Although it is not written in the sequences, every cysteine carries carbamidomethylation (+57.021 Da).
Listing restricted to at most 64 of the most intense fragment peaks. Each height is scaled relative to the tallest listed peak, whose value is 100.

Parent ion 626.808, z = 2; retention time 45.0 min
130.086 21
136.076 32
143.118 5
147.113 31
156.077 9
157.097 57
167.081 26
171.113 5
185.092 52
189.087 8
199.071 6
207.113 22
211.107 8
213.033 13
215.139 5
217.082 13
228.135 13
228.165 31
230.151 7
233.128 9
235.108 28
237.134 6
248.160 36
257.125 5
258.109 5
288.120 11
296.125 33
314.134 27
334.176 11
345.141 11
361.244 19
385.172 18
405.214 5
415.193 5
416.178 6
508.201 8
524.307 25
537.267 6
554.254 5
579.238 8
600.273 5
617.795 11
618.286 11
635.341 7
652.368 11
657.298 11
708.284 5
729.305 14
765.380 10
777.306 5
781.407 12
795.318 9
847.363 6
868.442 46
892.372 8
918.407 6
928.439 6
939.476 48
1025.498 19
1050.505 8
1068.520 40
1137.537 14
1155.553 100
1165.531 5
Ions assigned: 147.113 is y1 +K, 248.160 is y2 +T, 361.244 is y3 +L, 524.307 is y4 +Y, 652.368 is y5 +Q, 781.407 is y6 +E, 868.442 is y7 +S, 939.476 is y8 +A, 1068.520 is y9 +E, 1155.553 is y10 +S, 185.092 is b2 +PS, 314.134 is b3 +E, 385.172 is b4 +A, 729.305 is b7 +SEQ, 892.372 is b8 +Y, 130.086 is y1-NH3, 230.151 is y2-H2O, 635.341 is y5-NH3, 1050.505 is y9-H2O, 1137.537 is y10-H2O, 167.081 is b2-H2O, 296.125 is b3-H2O, 157.097 is a2, 617.795 is precursor-H2O(2+), 618.286 is precursor-NH3(2+), 189.087 is internal SE-CO, 199.071 is internal SE-H2O, 215.139 is internal LT, 217.082 is internal SE, 258.109 is internal EQ, 288.120 is internal SEA, 345.141 is internal SEQ, 405.214 is internal QYL, 416.178 is internal ASEQ, 508.201 is internal SEQY, 136.076 is imm(Y)
Suggested sequence: PSEASEQYLTK
Certainty: very strong
Next best: none
Theoretical neutral mass: 1251.5983 Da; Bonds covered: 10 of 10; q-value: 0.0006; Source protein: Neuronal cell adhesion molecule (NRCAM, Q92823); Peptide ends: one end was not made by the enzyme; Order taken from the database: none

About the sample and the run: The biological material was derived from Homo sapiens. Proteins were subjected to digestion with trypsin. Which fragmentation method? HCD.